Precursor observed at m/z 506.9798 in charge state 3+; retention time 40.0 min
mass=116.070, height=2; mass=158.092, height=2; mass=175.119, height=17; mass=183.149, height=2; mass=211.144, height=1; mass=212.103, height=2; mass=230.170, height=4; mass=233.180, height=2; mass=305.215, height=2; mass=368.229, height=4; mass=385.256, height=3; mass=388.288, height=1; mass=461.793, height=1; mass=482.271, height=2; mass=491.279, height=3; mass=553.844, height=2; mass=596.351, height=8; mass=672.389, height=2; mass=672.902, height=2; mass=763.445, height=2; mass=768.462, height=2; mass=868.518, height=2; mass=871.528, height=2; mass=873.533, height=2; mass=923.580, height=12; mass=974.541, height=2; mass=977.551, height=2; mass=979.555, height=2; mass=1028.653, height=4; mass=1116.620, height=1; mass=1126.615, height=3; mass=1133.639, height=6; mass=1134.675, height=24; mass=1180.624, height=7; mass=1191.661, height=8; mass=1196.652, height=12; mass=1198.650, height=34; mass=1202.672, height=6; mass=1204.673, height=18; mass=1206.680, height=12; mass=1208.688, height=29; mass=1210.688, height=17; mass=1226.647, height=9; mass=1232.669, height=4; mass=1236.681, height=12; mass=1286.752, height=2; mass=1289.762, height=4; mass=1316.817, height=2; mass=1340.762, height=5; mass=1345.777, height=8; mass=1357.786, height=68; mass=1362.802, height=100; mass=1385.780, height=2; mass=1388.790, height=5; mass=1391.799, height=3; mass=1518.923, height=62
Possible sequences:
* [TMTpro]-GEK[TMTpro]PNPLR [90%]
Formula: C55[13C]14H117N15[15N]4O18
Calculated monoisotopic mass: 1517.9175 Da
Precursor error: +0.0 ppm
Backbone bonds with an ion: 4 of 7
Matched peaks: 158.092 y1-NH3; 175.119 y1; 305.215 cleaved tag; 368.229 y3-NH3; 385.256 y3; 482.271 y4-NH3; 491.279 b2; 596.351 y5; 923.580 b3; 1028.653 y6; 1134.675 b5; 1518.923 precursor

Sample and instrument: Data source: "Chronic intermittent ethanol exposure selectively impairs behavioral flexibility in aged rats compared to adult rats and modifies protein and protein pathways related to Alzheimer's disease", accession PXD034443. Sampled organism(s): Rattus norvegicus. The peptides result from digestion with trypsin. Tandem mass spectra were obtained on Q Exactive HF.